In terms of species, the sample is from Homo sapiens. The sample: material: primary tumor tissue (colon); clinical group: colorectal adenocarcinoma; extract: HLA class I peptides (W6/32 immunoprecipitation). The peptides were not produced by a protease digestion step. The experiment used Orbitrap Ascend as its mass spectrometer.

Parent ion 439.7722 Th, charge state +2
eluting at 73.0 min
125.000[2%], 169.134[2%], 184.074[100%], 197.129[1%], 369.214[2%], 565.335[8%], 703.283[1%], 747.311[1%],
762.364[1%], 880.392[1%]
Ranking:
- APVTPVPVV [probable]
Mods: none; Molecular formula: C42H71N9O11; Calculated mass: 877.5273 Da; Precursor error: +2.9 ppm; Explained intensity: 8%; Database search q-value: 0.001; Species: Homo sapiens; Neutral mass: 877.530 Da
Ions assigned:
- b4, 369.214
- b6, 565.335